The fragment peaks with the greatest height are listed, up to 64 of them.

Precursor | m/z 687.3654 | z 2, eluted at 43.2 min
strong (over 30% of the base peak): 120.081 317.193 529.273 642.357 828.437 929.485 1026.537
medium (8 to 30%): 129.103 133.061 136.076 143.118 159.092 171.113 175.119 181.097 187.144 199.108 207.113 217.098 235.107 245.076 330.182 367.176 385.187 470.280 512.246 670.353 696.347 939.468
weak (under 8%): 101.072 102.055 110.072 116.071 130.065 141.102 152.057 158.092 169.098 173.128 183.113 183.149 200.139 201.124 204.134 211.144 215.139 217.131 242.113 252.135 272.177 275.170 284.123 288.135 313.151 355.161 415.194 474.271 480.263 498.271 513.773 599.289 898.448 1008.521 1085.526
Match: FSLPTWLPDAAR
How sure: 0.99
Mods: none
Elemental formula: C65H96N16O17
Calculated mass: 1372.7139 Da
Intensity explained: 76%
Bonds covered: 8 of 11
From protein: Type I-F CRISPR-associated protein Csy1 (A1355_18105, A0A177PE47)
Residues: 41-52
Neutral mass: 1372.716 Da
Stretches of unproven order: F1-S2, P8-D9
Peak identities: y1 175.119, y3 317.193, y5 529.273, y6 642.357, y7 828.437, y8 929.485, y9 1026.537, y9++ 513.773, b2 235.107, y1-NH3 158.092, y4-NH3 415.194, y5-NH3 512.246, y9-H2O 1008.521, b2-H2O 217.098, b3-H2O 330.182, a2 207.113, internal PT-CO 171.113, internal SL-CO 173.128, internal PT-H2O 181.097, internal SL-H2O 183.113, internal LP-CO 183.149, internal PT 199.108, internal SL 201.124, internal LP 211.144, internal PDA 284.123, internal TW 288.135, internal PDAA 355.161, internal PTW-H2O 367.176, internal PTW 385.187, internal LPTW 498.271, F immonium 120.081, W immonium 159.092

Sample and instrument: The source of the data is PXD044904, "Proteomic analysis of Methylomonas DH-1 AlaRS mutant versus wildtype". Derived from Methylomonas sp. Experimental condition: strain: DH-1; material: cells; medium: nitrate mineral salts medium with 20% methane. Cleaved with trypsin. Spectra from Q Exactive Plus, fragmentation method HCD.